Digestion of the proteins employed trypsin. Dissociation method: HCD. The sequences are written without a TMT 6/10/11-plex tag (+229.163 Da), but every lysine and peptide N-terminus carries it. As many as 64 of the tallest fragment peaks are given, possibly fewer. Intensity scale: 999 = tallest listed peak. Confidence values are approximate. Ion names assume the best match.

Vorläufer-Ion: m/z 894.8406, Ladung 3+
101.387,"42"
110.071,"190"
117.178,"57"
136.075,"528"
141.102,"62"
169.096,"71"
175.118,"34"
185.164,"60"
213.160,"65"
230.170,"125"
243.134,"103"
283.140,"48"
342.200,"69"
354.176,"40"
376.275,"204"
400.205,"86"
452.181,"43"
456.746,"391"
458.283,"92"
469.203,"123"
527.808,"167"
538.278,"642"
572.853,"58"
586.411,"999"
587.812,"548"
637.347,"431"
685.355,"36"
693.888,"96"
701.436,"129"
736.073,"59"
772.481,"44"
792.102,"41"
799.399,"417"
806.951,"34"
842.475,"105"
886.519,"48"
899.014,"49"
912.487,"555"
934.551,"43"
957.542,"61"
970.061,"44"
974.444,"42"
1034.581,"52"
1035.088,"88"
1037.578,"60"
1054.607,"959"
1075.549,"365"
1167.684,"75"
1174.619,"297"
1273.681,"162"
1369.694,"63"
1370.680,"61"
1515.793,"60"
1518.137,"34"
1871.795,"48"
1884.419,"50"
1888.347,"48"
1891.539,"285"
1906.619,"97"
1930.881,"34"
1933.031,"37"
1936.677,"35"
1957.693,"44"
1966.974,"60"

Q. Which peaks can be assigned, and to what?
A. 376.275 [y1 +K], 586.411 [y3 +PI], 701.436 [y4 +D], 772.481 [y5 +A], 886.519 [y6 +N], 957.542 [y7 +A], 1054.607 [y8 +P], 527.808 [y8^2+], 1167.684 [y9 +I], 458.283 [b2 +DL], 799.399 [b5 +PED], 912.487 [b6 +I], 1075.549 [b7 +Y], 1174.619 [b8 +V], 1273.681 [b9 +V], 1515.793 [b11 +IE], 1037.578 [y8-17], 141.102 [internal PA-28], 169.096 [internal PA], 185.164 [internal VI-28], 213.160 [internal VI], 243.134 [internal IE], 283.140 [internal PAN], 342.200 [internal VIE], 354.176 [internal PANA], 469.203 [internal PANAD], 136.075 [Imm-Y], 230.170 [tag ion]

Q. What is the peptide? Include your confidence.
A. DLPEDIYVVIEIPANADPIK, probability 99%

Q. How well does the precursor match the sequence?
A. Calculated m/z 894.8384 implies an error of +2.5 ppm.

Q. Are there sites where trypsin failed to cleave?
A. The peptide contains none.

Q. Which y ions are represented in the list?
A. y1, y3, y4, y5, y6, y7, y8 and y9.